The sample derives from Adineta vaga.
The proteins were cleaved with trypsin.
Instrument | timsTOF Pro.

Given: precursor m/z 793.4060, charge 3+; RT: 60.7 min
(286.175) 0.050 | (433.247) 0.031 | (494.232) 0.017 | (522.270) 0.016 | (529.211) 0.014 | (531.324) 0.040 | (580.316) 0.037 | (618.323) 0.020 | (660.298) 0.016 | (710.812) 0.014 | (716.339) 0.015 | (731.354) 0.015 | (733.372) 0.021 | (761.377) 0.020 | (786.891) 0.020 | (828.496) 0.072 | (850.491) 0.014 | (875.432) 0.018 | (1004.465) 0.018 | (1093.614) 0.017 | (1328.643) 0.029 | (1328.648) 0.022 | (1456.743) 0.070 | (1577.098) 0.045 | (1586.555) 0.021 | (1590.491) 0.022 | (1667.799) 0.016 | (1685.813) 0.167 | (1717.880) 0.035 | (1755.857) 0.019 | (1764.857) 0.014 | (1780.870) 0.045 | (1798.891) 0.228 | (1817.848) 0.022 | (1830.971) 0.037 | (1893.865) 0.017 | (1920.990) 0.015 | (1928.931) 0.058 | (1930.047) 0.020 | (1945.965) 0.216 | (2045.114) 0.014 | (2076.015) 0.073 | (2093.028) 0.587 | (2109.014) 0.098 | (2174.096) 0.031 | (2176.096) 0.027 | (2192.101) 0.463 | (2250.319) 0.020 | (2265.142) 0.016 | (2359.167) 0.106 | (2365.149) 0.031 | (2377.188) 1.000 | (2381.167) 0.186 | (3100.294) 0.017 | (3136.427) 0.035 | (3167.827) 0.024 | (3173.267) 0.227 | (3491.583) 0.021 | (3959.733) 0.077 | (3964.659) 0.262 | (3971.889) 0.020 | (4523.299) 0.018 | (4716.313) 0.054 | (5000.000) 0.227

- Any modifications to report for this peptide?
  No, there is none to report.

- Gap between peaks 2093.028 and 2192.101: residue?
  Between the peaks lies a gap of 99.073, matching valine (V), for which the residue mass is 99.068.

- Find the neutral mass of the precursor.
  In daltons, 2377.196, from (m/z − 1.00728) × 3.

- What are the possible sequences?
  SVVFFLNDKPLNENEDDRVK
How sure: 99%

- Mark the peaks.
  2093.03 (y17), 2192.10 (y18), 1798.89 (y15), 1945.97 (y16), 1685.81 (y14), 2076.02 (y17-NH3), 1456.74 (y12), 1928.93 (y16-NH3), 286.18 (b3), 1780.87 (y15-H2O), 580.32 (b5), 2174.10 (y18-H2O), 433.25 (b4), 1328.64 (y11), 761.38 (y6), 1004.47 (y8), 875.43 (y7), 494.23 (y8-NH3++), 522.27 (internal FFLN), 1667.80 (y14-H2O)
Likely co-fragmented peptide: DGC(+57.02)TLLHEMQVQHPTASLIAR, charge 3, m/z 793.06; its peaks: 828.50 (y8), 1093.61 (y10), 1717.88 (y15), 1830.97 (y16)